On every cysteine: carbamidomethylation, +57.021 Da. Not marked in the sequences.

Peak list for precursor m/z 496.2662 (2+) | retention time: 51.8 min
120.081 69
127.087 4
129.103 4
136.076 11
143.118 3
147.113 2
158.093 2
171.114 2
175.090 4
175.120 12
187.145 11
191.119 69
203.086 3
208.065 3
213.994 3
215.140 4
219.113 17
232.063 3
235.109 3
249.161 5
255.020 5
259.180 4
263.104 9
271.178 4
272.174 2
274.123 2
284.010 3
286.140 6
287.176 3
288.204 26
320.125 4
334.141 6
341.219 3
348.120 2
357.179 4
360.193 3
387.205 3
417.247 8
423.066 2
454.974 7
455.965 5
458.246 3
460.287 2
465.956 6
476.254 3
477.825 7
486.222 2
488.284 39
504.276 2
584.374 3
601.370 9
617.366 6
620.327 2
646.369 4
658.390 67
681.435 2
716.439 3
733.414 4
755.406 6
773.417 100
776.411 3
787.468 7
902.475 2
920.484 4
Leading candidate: AFDGLAELR
Estimated confidence: 99%
PTMs: none; Chemical formula: C44H70N12O14; Calculated monoisotopic mass: 990.5134 Da; Precursor mass error: +4.4 ppm; Protein match: Transforming growth factor beta activator LRRC33 (NRROS, Q86YC3); Species: Homo sapiens; Precursor neutral mass: 990.518 Da
Fragment assignments: 175.120 = y_1 | 288.204 = y_2 | 417.247 = y_3 | 488.284 = y_4 | 601.370 = y_5 | 658.390 = y_6 | 773.417 = y_7 | 920.484 = y_8 | 219.113 = b_2 | 334.141 = b_3 | 158.093 = y_1-NH3 | 271.178 = y_2-NH3 | 755.406 = y_7-H2O | 902.475 = y_8-H2O | 191.119 = a_2 | 143.118 = int(GL-CO) | 171.114 = int(GL) | 235.109 = int(FD-CO) | 263.104 = int(FD) | 286.140 = int(DGL) | 320.125 = int(FDG) | 357.179 = int(DGLA) | 120.081 = Imm-F

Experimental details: Taxon: Homo sapiens. MS2 fragmentation method: HCD.